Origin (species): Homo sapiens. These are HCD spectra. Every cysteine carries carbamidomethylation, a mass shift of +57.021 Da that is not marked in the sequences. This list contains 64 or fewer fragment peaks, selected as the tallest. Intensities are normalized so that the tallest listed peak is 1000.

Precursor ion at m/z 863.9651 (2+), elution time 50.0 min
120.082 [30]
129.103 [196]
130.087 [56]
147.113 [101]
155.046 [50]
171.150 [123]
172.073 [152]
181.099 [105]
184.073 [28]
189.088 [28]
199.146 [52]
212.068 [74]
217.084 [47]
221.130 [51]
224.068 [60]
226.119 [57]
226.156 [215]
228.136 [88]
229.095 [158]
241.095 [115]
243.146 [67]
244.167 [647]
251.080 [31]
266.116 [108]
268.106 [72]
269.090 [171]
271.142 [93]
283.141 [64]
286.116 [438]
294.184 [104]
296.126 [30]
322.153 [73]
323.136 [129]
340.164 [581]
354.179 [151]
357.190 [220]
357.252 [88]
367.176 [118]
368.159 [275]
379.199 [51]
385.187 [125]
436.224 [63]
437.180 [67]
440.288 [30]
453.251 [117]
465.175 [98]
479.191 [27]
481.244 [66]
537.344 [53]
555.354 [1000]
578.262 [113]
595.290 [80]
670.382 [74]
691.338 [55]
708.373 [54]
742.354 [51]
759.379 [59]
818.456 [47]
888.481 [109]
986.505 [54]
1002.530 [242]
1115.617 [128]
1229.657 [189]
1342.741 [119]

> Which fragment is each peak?
147.113 y1 +K | 244.167 y2 +P | 357.252 y3 +L | 555.354 y5 +PT | 670.382 y6 +D | 888.481 y8 +AF | 1002.530 y9 +N | 1115.617 y10 +L | 1229.657 y11 +N | 1342.741 y12 +I | 172.073 b2 +NG | 229.095 b3 +G | 286.116 b4 +G | 385.187 b5 +V | 129.103 y1-H2O | 130.087 y1-NH3 | 226.156 y2-H2O | 440.288 y4-H2O | 537.344 y5-H2O | 155.046 b2-NH3 | 212.068 b3-NH3 | 268.106 b4-H2O | 269.090 b4-NH3 | 367.176 b5-H2O | 368.159 b5-NH3 | 481.244 b6-NH3 | 595.290 b7-NH3 | 708.373 b8-NH3 | 357.190 a5 | 228.136 int. IN | 271.142 int. GGGV | 120.082 Imm-F

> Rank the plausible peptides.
{"NGGGVINLNAFDPTLPK": "99%"}

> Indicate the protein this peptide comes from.
Oxaloacetate tautomerase FAHD2B, mitochondrial (FAHD2B, Q6P2I3), residues 48 to 64 (not unique: other genes encoding it, 1).

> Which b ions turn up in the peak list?
b2, b3, b4 and b5.

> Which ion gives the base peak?
At m/z 555.354 the ion is y5, which denotes the last 5 residues (PTLPK), charge 1+.